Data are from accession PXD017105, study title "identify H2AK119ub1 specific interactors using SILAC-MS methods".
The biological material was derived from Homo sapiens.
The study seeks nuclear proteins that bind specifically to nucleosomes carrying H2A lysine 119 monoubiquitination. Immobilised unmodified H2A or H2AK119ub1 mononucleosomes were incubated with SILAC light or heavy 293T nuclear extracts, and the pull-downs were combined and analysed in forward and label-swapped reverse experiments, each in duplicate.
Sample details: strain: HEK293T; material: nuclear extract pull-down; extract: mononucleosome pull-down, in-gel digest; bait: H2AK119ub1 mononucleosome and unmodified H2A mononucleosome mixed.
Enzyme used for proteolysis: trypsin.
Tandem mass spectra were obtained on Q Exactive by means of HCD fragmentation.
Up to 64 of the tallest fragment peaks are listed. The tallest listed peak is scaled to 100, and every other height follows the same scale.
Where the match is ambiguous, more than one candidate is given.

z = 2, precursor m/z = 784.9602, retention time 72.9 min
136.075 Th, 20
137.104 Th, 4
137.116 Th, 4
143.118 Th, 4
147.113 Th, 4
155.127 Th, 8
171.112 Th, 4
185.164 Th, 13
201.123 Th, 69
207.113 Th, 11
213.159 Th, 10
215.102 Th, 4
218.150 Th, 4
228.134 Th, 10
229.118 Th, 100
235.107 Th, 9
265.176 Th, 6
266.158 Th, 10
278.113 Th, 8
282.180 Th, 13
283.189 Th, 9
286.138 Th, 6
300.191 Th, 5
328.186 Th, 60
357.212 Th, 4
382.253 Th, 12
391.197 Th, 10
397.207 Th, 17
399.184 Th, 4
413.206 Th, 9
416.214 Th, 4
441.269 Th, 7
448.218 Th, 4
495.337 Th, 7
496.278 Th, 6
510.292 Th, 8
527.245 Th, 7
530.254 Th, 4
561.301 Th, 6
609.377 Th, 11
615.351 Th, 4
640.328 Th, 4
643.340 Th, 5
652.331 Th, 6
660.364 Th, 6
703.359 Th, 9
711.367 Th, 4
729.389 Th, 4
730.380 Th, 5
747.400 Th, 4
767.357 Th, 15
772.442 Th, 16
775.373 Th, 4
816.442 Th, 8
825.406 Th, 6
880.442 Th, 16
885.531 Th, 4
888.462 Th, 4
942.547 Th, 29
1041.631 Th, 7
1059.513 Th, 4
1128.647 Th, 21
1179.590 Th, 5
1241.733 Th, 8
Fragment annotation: y1 +K(+8.01) (155.127) | y3 +VQ (382.253) | y4 +L (495.337) | y5 +N (609.377) | y6 +Y (772.442) | y7 +I (885.531) | y8 +G (942.547) | y10 +SV (1128.647) | y11 +I (1241.733) | b2 +DI (229.118) | b3 +V (328.186) | b4 +I (441.269) | y1-H2O (137.116) | y2-H2O (265.176) | y2-NH3 (266.158) | b5-H2O (510.292) | a2 (201.123) | a3 (300.191) | GI-CO internal (143.118) | GI internal (171.112) | IV-CO internal (185.164) | IV internal (213.159) | NL internal (228.134) | YN internal (278.113) | ISVG internal (357.212) | IYN internal (391.197) | GIYN internal (448.218) | immonium Y (136.075)
Interpretation: DIVISVGIYNLVQK(+8.01)
ID confidence: firm, 99%
Runners-up: -
Mods: a heavy SILAC label on K14 | Elemental formula: C66[13C]6H121N15[15N]2O21 | Calculated monoisotopic mass: 1567.9065 Da | Mass error: -0.4 ppm | Share of listed intensity explained: 66% | Bonds covered: 10 of 13 | Protein: X-ray repair cross-complementing protein 6 (XRCC6, P12956) | Residues: 266-279 | Order taken from the database: D1-I2, S5-V6, V12-Q13